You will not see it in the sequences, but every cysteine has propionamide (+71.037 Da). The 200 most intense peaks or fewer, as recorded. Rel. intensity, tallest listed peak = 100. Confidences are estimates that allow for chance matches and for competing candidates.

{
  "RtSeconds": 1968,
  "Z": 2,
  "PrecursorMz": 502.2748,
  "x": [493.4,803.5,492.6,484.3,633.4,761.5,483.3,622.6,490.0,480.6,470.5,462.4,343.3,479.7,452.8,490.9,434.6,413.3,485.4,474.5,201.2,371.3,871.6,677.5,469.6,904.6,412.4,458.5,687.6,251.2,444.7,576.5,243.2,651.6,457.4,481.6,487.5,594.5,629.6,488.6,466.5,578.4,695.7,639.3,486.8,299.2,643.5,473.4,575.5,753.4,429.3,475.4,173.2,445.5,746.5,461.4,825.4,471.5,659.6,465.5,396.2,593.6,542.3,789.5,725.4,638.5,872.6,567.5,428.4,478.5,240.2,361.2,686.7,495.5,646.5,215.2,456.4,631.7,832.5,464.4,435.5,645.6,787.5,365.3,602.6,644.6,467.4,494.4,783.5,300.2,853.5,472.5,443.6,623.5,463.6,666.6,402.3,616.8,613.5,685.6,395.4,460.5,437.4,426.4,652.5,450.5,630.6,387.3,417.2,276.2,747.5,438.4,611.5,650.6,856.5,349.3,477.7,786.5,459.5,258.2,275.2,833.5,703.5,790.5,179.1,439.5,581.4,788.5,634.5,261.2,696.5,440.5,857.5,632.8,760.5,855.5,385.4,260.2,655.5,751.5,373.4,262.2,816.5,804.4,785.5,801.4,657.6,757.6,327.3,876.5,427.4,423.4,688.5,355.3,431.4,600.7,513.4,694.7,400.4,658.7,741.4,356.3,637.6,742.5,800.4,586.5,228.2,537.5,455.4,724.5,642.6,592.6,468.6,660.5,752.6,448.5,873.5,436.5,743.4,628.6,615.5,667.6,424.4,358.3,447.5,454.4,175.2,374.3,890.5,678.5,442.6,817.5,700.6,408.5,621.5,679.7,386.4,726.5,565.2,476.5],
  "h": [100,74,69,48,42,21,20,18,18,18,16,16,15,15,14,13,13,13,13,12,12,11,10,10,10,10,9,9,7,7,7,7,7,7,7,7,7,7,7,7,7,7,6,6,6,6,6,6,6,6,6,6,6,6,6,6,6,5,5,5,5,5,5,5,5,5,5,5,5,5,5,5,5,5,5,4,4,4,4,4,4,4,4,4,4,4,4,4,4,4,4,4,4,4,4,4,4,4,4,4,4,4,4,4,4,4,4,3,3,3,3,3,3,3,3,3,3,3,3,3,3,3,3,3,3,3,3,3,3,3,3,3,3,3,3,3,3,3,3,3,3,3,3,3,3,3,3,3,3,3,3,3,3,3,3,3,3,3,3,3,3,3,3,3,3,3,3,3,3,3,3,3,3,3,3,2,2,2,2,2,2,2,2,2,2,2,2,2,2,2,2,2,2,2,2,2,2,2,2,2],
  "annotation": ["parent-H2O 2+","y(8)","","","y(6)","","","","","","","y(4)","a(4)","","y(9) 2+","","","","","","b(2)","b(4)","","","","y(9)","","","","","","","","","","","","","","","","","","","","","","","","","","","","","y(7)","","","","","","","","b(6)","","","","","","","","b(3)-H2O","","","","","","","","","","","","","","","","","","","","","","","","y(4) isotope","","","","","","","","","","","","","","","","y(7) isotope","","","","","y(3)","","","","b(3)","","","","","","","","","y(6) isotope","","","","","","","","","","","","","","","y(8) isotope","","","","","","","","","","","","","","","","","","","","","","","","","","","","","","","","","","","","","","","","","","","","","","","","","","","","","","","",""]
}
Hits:
1. VTGIGNLSDK | secure, 99%
Mods: none; Theoretical neutral mass: 1002.5346 Da; Precursor mass error: +0.5 ppm; Protein's organism: Clostridioides difficile; Precursor neutral mass: 1002.535 Da; Residues whose order the peaks leave open: G5-N6, S8-K10

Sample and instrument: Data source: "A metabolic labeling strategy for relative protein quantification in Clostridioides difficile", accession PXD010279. Sample from Clostridioides difficile 630. Cytosolic protein from sonicated cells, 14N sample mixed 1:1 with 15N heavy standard, SDS-PAGE with 10 gel slices, in-gel trypsin digestion, iRT peptides; nanoLC C18 80 min gradient, LTQ Orbitrap Velos Pro, top-20 DDA. Experimental condition: strain: 630Δerm; material: cells; extract: cytosolic protein fraction; medium: brain heart infusion (BHI) complex medium; time: late exponential phase; internal standard: 15N-labelled cells grown on 15N-CDCM. enzyme=trypsin. Peptides were fragmented with CID and the spectra were recorded on LTQ Orbitrap Velos. Expect fragment mass errors of up to 0.5 m/z.